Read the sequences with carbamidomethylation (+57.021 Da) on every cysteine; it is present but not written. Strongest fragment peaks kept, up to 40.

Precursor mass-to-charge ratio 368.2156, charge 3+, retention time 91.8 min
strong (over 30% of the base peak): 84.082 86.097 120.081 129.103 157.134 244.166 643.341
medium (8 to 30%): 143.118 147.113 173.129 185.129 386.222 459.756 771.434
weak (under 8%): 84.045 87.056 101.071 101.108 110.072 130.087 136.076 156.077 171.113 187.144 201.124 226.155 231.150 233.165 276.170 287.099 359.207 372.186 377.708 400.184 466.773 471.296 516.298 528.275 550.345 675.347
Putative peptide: ALFKGDNLPK
Conf.: 0.99
Modifications: none; Mass error: +6.1 ppm; Matched intensity: 83%; Bonds covered: 7 of 9; From protein: La-related protein 4B (LARP4B, Q92615); Protein's organism: Homo sapiens; Residues whose order the peaks leave open: G5-D6, N7-L8
Peak annotations: 84.082 -> Imm-K-NH3; 86.097 -> Imm-L/I; 87.056 -> Imm-N; 101.108 -> Imm-K; 120.081 -> Imm-F; 129.103 -> y1-H2O; 130.087 -> y1-NH3; 147.113 -> y1; 157.134 -> a2; 185.129 -> b2; 226.155 -> y2-H2O; 244.166 -> y2; 276.170 -> int(FK); 287.099 -> int(GDN); 377.708 -> y7-NH3(2+); 386.222 -> y7(2+); 400.184 -> int(GDNL); 459.756 -> y8(2+); 471.296 -> y4; 516.298 -> y9(2+); 643.341 -> y6; 771.434 -> y7

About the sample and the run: The sample originates from Homo sapiens. Experimental condition: material: glioblastoma cell line cells. Fragmentation type: HCD.